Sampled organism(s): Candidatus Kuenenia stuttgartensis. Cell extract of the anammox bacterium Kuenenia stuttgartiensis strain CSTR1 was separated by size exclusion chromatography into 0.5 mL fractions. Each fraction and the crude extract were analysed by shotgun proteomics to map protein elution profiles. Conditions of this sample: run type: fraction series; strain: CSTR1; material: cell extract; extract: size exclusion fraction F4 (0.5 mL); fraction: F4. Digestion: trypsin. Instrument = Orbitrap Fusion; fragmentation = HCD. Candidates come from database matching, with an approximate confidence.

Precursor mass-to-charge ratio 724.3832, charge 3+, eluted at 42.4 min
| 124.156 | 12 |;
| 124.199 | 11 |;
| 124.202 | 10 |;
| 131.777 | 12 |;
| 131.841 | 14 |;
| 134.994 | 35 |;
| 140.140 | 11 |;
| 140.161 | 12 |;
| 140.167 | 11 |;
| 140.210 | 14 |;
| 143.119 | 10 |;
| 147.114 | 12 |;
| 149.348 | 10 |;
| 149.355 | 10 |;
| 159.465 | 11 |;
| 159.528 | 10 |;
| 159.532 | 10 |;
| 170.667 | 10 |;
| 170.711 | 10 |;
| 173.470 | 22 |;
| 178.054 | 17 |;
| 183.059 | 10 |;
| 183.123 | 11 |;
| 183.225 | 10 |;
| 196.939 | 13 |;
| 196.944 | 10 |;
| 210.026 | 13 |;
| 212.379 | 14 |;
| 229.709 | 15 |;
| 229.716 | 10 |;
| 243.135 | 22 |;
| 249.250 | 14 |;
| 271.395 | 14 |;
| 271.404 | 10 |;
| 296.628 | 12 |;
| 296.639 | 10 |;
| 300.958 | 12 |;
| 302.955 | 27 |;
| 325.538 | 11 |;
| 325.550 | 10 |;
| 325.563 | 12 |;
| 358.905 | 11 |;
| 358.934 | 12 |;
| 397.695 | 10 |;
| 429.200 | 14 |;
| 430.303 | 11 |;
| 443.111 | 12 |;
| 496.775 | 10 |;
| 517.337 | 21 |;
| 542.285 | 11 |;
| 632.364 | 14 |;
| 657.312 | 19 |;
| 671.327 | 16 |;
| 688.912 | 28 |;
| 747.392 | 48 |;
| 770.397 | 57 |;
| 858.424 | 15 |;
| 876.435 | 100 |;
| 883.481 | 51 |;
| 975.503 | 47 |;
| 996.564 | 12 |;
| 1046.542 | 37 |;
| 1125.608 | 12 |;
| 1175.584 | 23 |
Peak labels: y1 +K at 147.114 | y4 +GLI at 430.303 | y5 +S at 517.337 | y6 +D at 632.364 | y7 +D at 747.392 | y8 +E at 876.435 | y9 +V at 975.503 | y10 +A at 1046.542 | y11 +E at 1175.584 | b4 at 429.200 | b5 +I at 542.285 | b6 +E at 671.327 | b7 +V at 770.397 | b8 +L at 883.481 | b9 +L at 996.564 | b10 +E at 1125.608 | y8-H2O at 858.424 | a2 at 143.119 | int EI at 243.135
Rank 1: IGEEIEVLLEAVEDDSGLIK
Certainty: confident, 98%
Lower-ranked matches: none in contention
Modified residues: none; Elemental formula: C95H159N21O36; Error: +1.0 ppm; Cleavages seen: 14 of 19; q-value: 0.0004; Observed mass: 2170.128 Da